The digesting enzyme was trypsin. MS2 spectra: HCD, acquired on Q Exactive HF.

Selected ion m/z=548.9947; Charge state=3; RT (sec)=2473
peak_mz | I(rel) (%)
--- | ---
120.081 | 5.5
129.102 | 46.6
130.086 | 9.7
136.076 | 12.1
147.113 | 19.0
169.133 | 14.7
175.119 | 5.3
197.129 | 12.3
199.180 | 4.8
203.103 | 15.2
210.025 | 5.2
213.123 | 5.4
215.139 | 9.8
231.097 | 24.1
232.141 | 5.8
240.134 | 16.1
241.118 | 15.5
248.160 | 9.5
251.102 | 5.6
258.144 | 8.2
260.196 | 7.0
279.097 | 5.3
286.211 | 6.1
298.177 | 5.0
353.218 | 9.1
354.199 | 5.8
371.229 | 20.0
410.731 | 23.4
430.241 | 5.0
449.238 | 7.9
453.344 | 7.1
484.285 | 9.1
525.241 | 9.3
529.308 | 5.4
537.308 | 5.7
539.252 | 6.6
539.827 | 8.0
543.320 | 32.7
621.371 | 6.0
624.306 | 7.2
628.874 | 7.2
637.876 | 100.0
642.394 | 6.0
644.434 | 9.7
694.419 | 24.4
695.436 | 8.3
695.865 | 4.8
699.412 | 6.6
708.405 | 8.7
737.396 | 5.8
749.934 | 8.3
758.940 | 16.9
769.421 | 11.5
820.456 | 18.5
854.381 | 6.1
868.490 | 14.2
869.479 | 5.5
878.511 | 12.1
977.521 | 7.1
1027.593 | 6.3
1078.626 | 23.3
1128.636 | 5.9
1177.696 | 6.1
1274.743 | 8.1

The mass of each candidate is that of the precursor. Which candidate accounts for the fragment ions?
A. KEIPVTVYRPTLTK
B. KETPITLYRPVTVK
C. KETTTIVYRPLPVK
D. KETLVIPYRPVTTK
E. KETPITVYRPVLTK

Candidate A, KEIPVTVYRPTLTK. In terms of matched b and y ions, the counts are 13 for A, 5 for B, 5 for C, 7 for D and 7 for E.

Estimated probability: 0.99
Peak labels: 147.113 = y1 | 248.160 = y2 | 878.511 = y7 | 1078.626 = y9 | 1177.696 = y10 | 1274.743 = y11 | 637.876 = y11++ | 694.419 = y12++ | 758.940 = y13++ | 258.144 = b2 | 371.229 = b3 | 699.412 = b12++ | 749.934 = b13++ | 129.102 = y1-H2O | 130.086 = y1-NH3 | 628.874 = y11-H2O++ | 240.134 = b2-H2O | 241.118 = b2-NH3 | 353.218 = b3-H2O | 354.199 = b3-NH3 | 543.320 = prec-NH3+++ | 169.133 = internal PV-CO | 197.129 = internal PV | 215.139 = internal TL | 298.177 = internal PVT | 136.076 = imm(Y)